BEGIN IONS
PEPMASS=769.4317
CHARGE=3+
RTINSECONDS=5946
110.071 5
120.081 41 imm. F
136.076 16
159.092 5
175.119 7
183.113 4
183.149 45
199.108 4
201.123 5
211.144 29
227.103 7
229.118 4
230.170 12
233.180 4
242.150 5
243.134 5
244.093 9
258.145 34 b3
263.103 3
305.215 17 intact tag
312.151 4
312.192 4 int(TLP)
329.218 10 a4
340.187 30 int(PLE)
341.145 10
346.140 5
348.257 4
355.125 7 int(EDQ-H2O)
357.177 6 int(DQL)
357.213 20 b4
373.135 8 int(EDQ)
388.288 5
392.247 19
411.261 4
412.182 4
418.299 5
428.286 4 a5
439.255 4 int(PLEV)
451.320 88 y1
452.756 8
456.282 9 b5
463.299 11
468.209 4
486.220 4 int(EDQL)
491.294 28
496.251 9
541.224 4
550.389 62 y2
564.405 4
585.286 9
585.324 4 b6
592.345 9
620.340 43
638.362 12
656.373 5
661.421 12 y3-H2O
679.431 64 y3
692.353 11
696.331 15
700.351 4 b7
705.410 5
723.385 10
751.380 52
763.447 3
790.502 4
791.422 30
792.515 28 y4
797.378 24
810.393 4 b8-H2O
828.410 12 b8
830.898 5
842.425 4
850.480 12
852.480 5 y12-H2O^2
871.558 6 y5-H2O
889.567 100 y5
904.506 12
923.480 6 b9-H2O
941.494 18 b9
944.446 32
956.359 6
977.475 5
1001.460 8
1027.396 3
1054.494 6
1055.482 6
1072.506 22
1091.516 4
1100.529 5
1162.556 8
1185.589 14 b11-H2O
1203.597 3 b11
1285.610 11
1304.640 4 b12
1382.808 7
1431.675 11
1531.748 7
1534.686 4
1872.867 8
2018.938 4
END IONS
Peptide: SGLVVEDQLFDTLPLEVK(tmtpro)
ID confidence: confident
PTMs: a TMTpro tag on K18
Theoretical neutral mass: 2305.2742 Da
Explained intensity: 47%
Protein: Volume-regulated anion channel subunit LRRC8D (Lrrc8d, Q5U308)
Position in protein: 826-843
Observed mass: 2305.273 Da
Residues the ladder does not order: S1-L3, F10-D11

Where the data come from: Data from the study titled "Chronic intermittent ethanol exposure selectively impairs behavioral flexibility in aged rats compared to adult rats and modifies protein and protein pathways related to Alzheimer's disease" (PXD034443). Sample from Rattus norvegicus. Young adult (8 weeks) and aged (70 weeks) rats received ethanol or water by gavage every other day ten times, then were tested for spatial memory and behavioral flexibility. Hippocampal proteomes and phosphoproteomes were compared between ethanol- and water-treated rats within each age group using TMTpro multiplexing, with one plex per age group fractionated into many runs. Sample conditions: material: hippocampus; time: young adult (8 weeks old at start); tmt mix: ethanol gavage and water gavage rats; fraction: 18. The proteins were cleaved with trypsin. MS used: Q Exactive HF.